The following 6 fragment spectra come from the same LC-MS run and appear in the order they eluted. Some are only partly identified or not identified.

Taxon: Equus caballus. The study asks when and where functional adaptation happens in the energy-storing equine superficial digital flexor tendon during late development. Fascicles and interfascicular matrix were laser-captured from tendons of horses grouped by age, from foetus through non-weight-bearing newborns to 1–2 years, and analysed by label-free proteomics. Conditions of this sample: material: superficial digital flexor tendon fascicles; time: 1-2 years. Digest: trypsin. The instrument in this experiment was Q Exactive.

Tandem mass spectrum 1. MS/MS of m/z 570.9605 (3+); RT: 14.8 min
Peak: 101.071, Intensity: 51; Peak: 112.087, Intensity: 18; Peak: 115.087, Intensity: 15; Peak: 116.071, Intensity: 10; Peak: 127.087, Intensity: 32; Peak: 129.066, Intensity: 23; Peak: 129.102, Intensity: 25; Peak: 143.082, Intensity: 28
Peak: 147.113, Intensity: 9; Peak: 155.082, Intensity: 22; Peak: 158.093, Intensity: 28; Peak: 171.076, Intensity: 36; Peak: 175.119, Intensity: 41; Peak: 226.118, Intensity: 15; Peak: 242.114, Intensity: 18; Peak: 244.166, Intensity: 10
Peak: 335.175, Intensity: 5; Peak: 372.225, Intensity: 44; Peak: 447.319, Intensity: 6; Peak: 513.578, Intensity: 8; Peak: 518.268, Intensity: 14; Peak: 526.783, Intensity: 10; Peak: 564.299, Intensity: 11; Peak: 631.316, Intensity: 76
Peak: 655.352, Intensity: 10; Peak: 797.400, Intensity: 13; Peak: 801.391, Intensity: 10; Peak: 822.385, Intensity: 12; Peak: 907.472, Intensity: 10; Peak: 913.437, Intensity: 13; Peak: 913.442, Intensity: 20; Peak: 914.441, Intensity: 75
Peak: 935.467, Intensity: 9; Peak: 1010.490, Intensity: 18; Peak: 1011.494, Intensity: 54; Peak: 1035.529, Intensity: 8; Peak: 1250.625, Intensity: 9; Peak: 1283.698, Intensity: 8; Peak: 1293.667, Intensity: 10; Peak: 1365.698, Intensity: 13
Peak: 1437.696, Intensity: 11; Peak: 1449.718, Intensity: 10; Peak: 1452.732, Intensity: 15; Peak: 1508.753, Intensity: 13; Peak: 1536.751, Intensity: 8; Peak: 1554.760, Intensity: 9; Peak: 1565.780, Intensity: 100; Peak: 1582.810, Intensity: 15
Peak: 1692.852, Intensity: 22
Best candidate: GAP(ox)GERGRP(ox)GLP(ox)GAAGSR (70%); else other (30%)
Annotated peaks: a2 (101.071), imm R-NH3 (112.087), internal-AA-CO (115.087), b2 (129.066), internal-AA (143.082), y1-NH3 (158.093), internal-P(ox)G (171.076), y1 (175.119), b3 (242.114), y6 (518.268), y11-H2O 2+ (526.783), y12 2+ (564.299), y7 (631.316), b8 (797.400), b13 (1250.625), y13 (1283.698), b16 (1449.718), y15-NH3 (1452.732), a17 (1508.753), b17 (1536.751), y16-NH3 (1565.780), y16 (1582.810)

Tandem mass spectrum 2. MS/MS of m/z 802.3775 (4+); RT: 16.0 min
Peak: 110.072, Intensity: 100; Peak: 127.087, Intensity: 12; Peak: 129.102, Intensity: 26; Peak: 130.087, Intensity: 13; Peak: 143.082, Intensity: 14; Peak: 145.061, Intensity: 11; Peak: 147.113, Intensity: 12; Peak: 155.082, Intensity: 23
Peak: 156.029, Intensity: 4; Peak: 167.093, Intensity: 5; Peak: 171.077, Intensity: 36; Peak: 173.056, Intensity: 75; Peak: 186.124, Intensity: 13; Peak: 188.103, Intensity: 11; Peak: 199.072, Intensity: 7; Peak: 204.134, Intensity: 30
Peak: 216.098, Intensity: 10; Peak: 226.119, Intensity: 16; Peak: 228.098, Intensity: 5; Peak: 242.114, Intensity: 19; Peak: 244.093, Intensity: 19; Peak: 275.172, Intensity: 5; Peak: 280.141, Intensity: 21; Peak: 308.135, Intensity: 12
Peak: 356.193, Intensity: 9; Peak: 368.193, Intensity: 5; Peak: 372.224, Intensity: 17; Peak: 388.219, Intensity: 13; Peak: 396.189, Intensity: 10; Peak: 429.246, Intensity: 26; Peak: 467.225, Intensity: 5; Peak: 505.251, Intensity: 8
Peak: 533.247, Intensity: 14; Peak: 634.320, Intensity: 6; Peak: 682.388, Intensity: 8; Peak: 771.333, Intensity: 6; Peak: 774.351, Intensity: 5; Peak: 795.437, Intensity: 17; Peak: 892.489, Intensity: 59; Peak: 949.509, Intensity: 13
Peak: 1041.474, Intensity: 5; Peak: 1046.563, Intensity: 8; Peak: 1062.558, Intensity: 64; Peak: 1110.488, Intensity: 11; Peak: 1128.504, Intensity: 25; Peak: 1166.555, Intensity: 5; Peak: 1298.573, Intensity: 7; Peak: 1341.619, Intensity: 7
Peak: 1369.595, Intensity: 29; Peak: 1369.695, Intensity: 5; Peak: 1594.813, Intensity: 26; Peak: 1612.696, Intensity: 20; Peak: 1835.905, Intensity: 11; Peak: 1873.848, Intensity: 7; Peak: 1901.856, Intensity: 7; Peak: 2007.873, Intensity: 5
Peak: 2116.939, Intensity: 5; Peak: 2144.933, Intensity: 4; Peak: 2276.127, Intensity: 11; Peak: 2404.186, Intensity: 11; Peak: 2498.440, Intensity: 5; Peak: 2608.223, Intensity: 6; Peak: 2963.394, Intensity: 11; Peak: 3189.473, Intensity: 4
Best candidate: DGAP(ox)GGKGDRGENGSP(ox)GAPGAP(ox)GHP(ox)GPP(ox)GPVGPAGK (50%); else DGAP(ox)GGKGDRGENGSP(ox)GAP(ox)GAPGHP(ox)GPP(ox)GPVGPAGK (10%); else other (40%)
Same sequence; the site is what is uncertain.
Annotated peaks (first sequence): imm H (110.072), internal-PG-CO (127.087), y1-H2O (129.102), y1-NH3 (130.087), internal-P(ox)G-CO (143.082), a2 (145.061), y1 (147.113), internal-PG (155.082), internal-P(ox)G (171.077), b2 (173.056), y2-H2O (186.124), y2 (204.134), a3 (216.098), internal-GAP (226.119), internal-P(ox)GG (228.098), internal-GAP(ox) (242.114), b3 (244.093), y3 (275.172), internal-P(ox)GH (308.135), internal-P(ox)GGK (356.193), y4 (372.224), internal-P(ox)GAPG (396.189), y5 (429.246), internal-P(ox)GAPGA (467.225), internal-PGAP(ox)GH (533.247), y8 (682.388), b9 (771.333), y9 (795.437), y10 (892.489), y11 (949.509), y12 (1062.558), y15 (1369.695), b18 (1612.696), y21 (1835.905), b23 (2007.873), a24 (2116.939), b24 (2144.933), y29 (2608.223), y33 (2963.394)

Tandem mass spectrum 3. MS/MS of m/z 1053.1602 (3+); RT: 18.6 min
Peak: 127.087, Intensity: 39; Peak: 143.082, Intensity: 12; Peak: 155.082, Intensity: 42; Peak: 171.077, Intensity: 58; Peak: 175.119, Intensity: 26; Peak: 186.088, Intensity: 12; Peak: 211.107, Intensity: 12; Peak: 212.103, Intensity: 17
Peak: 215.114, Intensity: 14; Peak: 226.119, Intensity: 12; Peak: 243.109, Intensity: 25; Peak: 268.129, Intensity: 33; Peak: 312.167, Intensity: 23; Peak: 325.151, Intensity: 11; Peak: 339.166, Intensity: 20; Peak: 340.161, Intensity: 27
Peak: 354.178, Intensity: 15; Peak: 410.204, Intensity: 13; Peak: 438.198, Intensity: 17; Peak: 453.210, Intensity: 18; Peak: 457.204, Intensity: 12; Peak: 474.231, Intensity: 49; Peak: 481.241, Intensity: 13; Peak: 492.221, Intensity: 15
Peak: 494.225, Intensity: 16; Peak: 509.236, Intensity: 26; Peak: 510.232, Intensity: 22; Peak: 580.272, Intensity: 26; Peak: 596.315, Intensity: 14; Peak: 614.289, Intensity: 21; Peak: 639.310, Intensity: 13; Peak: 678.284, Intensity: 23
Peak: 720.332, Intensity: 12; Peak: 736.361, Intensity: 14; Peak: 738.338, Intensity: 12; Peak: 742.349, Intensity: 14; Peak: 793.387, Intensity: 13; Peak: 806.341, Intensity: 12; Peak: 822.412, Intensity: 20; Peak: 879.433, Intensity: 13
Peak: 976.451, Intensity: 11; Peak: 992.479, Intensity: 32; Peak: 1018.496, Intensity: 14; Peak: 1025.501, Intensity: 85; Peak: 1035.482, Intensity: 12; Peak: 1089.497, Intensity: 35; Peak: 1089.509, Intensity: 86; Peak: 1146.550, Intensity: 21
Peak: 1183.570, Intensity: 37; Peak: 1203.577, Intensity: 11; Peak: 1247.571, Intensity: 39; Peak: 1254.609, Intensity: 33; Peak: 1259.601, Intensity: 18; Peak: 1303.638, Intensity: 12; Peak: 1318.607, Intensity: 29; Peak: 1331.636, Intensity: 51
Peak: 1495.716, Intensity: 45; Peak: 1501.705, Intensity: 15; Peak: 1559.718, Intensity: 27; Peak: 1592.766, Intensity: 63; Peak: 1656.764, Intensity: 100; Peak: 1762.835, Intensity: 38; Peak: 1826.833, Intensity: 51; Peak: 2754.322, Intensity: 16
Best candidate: GGAGPP(ox)GPEGGKGPAGAP(ox)GPP(ox)GAAGTP(ox)GLQGM(ox)P(ox)GER (70%); else other (30%)
Annotated peaks: internal-GP-CO (127.087), internal-AA (143.082), internal-GP (155.082), internal-P(ox)G (171.077), y1 (175.119), b3 (186.088), internal-PP(ox) (211.107), a4 (215.114), internal-AGP (226.119), b4 (243.109), internal-GPP(ox) (268.129), a5 (312.167), internal-GPP(ox)G (325.151), internal-AGPP(ox) (339.166), b5 (340.161), internal-PAGAP(ox) (410.204), internal-P(ox)GPP(ox)G (438.198), b6 (453.210), y4-NH3 (457.204), y4 (474.231), b7-H2O (492.221), internal-PP(ox)GPE (494.225), b13-H2O 2+ (509.236), b7 (510.232), y6-CH4SO (614.289), y6 (678.284), b19-H2O 2+ (742.349), y7 (806.341), y9 (976.451), y10-CH4SO (1025.501), b13 (1035.482), y10 (1089.497), y12-CH4SO (1183.570), b15 (1203.577), y12 (1247.571), y13-CH4SO (1254.609), a17 (1303.638), y13 (1318.607), b17 (1331.636), y16-CH4SO (1495.716), b19 (1501.705), y16 (1559.718), y17-CH4SO (1592.766), y17 (1656.764), y19-CH4SO (1762.835), y19 (1826.833), y31-CH4SO (2754.322)

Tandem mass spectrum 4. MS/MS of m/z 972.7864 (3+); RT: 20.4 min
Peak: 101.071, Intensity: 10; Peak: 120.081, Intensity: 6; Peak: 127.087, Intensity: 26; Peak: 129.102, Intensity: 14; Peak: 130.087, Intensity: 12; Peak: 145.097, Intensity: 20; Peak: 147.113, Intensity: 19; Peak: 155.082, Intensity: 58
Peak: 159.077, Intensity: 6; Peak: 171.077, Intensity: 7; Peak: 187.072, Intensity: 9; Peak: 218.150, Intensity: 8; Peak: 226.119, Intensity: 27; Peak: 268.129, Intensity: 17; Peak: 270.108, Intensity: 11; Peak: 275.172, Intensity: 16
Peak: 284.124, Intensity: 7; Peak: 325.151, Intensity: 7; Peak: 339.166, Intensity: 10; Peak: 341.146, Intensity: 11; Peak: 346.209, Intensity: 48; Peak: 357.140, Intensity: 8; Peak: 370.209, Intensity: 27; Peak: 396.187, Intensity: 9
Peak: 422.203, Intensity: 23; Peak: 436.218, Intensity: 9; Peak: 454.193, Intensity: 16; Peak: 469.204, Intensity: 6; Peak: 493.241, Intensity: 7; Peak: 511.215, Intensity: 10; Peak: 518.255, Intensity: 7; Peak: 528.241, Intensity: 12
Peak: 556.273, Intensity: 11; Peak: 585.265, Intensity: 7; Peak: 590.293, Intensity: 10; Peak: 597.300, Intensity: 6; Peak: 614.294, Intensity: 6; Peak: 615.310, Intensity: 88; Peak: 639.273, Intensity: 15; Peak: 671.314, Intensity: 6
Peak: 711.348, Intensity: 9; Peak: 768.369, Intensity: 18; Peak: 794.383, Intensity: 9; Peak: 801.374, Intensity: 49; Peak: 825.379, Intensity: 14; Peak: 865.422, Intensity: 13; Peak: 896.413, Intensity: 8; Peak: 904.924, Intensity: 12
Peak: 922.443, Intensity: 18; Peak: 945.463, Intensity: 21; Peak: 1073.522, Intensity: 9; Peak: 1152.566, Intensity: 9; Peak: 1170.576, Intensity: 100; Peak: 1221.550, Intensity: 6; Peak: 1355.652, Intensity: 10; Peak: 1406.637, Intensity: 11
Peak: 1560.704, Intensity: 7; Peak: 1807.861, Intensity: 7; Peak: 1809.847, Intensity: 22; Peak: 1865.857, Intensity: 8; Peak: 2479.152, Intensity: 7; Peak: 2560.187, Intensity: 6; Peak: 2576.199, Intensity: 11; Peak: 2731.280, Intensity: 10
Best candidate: unknown

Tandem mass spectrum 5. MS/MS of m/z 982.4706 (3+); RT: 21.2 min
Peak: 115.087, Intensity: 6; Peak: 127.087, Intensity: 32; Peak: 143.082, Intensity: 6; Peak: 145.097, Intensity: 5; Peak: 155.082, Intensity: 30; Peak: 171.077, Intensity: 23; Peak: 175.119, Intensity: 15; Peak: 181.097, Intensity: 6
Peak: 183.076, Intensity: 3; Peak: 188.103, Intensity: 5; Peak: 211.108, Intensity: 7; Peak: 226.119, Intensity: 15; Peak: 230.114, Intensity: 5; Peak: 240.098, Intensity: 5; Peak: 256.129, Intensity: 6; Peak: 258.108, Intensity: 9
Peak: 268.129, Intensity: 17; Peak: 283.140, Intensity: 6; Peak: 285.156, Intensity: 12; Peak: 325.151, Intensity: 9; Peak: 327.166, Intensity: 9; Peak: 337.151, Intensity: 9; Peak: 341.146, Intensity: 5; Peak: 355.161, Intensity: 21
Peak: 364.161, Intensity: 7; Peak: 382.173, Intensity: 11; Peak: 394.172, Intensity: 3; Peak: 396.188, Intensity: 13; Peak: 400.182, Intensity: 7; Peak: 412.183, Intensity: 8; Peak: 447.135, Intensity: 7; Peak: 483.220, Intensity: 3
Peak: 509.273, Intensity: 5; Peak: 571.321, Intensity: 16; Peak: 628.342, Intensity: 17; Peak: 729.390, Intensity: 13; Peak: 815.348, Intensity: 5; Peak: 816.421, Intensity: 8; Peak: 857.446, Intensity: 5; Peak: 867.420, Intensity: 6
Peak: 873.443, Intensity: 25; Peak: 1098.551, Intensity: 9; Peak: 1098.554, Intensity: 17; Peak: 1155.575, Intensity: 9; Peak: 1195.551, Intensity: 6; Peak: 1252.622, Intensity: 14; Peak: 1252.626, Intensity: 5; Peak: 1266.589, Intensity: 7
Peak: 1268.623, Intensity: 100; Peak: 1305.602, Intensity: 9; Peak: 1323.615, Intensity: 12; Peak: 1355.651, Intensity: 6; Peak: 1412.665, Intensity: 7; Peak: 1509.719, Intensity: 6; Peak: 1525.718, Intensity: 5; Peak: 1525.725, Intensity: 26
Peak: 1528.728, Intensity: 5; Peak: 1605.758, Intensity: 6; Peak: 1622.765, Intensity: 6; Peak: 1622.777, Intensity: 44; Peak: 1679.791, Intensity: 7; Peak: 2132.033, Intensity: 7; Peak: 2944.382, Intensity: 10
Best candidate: GPTGSP(ox)GTSGPP(ox)GLAGPP(ox)GSP(ox)GPQGSTGP(ox)P(ox)GIR (70%); else other (30%)
Annotated peaks: a2 (127.087), internal-P(ox)G-CO (143.082), b2 (155.082), internal-P(ox)G (171.077), y1 (175.119), internal-PP(ox) (211.108), internal-PQ (226.119), internal-GSP(ox)-H2O (240.098), b3 (256.129), internal-GSP(ox) (258.108), internal-GPP(ox) (268.129), internal-GPQ (283.140), internal-GPP(ox)G (325.151), internal-GP(ox)P(ox)G (341.146), internal-SGPP(ox) (355.161), b5-H2O (382.173), internal-P(ox)GPQ (396.188), b5 (400.182), internal-PP(ox)GLAG (509.273), y5 (571.321), y6 (628.342), y7 (729.390), b10 (815.348), y8 (816.421), y9 (873.443), y11 (1098.554), y12 (1155.575), b14 (1195.551), b15 (1266.589), y13 (1268.623), b16-H2O (1305.602), b16 (1323.615), y14 (1355.651), y15 (1412.665), y16 (1525.725), y17-NH3 (1605.758), y17 (1622.777), y18 (1679.791)

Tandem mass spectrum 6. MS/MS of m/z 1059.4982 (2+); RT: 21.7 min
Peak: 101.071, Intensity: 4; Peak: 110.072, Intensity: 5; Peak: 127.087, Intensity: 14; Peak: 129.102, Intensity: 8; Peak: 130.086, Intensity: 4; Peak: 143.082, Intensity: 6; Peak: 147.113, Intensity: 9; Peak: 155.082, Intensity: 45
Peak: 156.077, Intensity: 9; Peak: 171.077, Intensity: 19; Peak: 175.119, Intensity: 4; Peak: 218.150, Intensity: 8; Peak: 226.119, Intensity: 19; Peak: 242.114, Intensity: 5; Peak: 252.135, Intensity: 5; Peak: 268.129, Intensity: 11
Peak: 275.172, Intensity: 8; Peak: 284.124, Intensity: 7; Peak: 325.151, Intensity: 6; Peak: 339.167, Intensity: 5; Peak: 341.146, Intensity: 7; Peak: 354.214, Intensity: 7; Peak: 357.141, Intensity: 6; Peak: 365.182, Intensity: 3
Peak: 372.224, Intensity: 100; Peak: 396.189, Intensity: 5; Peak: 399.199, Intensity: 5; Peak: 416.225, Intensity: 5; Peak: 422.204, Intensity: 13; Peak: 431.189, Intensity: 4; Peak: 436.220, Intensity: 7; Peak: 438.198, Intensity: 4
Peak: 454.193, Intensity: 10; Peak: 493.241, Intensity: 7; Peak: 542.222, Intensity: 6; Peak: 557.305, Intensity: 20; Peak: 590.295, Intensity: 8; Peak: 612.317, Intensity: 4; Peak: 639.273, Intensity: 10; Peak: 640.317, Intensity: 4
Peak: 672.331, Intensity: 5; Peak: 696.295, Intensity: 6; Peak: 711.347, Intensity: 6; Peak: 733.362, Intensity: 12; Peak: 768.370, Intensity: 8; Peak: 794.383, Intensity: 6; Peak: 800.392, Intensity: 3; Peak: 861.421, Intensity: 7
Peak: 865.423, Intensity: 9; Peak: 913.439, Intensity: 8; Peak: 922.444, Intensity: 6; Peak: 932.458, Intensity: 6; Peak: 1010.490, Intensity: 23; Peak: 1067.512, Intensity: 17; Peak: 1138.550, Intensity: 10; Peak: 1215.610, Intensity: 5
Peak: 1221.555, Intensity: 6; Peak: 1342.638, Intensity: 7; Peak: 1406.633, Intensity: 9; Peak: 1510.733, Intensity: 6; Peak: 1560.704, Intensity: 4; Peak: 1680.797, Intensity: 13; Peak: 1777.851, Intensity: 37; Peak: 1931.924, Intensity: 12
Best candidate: GEPGPP(ox)GPAGFAGPP(ox)GADGQPGAK (70%); else other (30%)
Annotated peaks: imm Q (101.071), internal-PG-CO (127.087), y1-H2O (129.102), y1-NH3 (130.086), internal-P(ox)G-CO (143.082), y1 (147.113), internal-PG (155.082), internal-P(ox)G (171.077), y2 (218.150), internal-QP (226.119), internal-P(ox)GA (242.114), internal-PGP (252.135), internal-GPP(ox) (268.129), y3 (275.172), b3 (284.124), internal-GPP(ox)G (325.151), internal-P(ox)GPA (339.167), b4 (341.146), y4-H2O (354.214), internal-P(ox)GAD (357.141), internal-PGPP(ox) (365.182), y4 (372.224), internal-P(ox)GPAG (396.189), internal-PGPP(ox)G (422.204), internal-PP(ox)GPA (436.220), b5 (438.198), internal-PP(ox)GAD (454.193), internal-PP(ox)GPAG (493.241), internal-P(ox)GADGQ (542.222), y6 (557.305), y7 (672.331), y9 (800.392), y10 (913.439), y11 (1010.490), y12 (1067.512), y13 (1138.550), y15 (1342.638), y17 (1510.733), y19 (1680.797), y20 (1777.851), y22 (1931.924)